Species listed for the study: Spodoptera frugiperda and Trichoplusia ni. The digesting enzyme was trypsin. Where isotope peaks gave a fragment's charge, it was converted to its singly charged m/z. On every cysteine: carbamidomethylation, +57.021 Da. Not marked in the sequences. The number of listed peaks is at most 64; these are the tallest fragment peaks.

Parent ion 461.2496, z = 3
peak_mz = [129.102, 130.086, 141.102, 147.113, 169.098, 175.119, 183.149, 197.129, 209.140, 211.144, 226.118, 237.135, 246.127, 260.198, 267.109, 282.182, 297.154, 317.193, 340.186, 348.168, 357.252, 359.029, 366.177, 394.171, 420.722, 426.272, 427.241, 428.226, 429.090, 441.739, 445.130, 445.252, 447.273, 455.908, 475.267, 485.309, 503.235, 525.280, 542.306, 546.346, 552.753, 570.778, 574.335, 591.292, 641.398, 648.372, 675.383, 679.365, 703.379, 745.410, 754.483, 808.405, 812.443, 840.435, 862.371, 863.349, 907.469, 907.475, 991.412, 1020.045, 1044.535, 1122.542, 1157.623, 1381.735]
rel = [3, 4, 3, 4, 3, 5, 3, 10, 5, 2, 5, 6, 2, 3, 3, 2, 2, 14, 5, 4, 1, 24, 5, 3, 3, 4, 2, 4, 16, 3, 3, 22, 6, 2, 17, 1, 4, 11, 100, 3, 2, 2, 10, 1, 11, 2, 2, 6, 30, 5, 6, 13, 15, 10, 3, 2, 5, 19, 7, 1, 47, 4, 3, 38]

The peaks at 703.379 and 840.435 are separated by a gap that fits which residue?
Between the peaks lies a gap of 137.056, matching histidine (H), for which the residue mass is 137.059.

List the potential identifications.
[Gln->pyro-Glu]-QLIHVEHPQAAR [99%]

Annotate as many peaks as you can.
542.306 -> y5, 1044.535 -> y9, 1381.735 -> p, 703.379 -> b6, 445.252 -> y4, 907.475 -> y8, 475.267 -> b4, 812.443 -> a7, 317.193 -> y3, 808.405 -> y7, 525.280 -> y5-NH3, 574.335 -> b5, 840.435 -> b7, 197.129 -> a2, 679.365 -> y6, 447.273 -> a4, 237.135 -> int. HV, 366.177 -> int. HVE, 209.140 -> int. HV-CO, 340.186 -> y6++, 175.119 -> y1, 226.118 -> int. PQ, 428.226 -> y4-NH3, 348.168 -> int. HVE-H2O, 503.235 -> int. HVEH, 1157.623 -> y10, 267.109 -> int. EH, 420.722 -> b7++, 675.383 -> a6, 297.154 -> int. PQA, 427.241 -> y4-H2O

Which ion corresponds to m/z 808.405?
The ion observed at m/z 808.405 is y7. It represents the last 7 residues (EHPQAAR), charge 1+.

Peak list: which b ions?
b4, b5, b6 and b7.

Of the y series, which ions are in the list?
y1, y3, y4, y5, y6, y7, y8, y9 and y10.

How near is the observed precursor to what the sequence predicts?
A theoretical m/z of 461.2494 puts the error at +0.5 ppm.